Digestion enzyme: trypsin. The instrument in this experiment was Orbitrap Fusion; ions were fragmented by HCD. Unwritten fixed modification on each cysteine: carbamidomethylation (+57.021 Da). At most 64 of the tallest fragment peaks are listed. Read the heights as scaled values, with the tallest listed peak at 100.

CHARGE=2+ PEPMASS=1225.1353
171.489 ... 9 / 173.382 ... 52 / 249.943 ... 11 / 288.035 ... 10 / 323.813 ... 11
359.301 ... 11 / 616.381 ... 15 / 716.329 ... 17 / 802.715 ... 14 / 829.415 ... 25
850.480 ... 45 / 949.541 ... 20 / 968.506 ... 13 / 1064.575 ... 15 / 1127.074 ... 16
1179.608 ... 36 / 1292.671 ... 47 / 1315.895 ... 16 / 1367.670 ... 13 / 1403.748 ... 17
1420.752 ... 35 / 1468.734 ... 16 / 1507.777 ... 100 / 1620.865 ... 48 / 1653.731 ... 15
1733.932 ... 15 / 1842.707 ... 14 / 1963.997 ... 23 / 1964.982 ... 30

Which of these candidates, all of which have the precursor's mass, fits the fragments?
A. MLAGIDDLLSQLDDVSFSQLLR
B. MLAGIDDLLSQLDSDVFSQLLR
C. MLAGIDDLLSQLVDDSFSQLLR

Candidate A, MLAGIDDLLSQLDDVSFSQLLR. Matches among the b and y ions: 13 for A, 11 for B and 11 for C.

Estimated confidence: 0.99
Explained peaks: y(13) (1507.78), y(14) (1620.87), y(11) (1292.67), y(7) (850.48), y(10) (1179.61), y(12) (1420.75), b(8) (829.42), y(17) (1964.00), y(8) (949.54), b(7) (716.33), y(5) (616.38), y(9) (1064.58), y(15) (1733.93)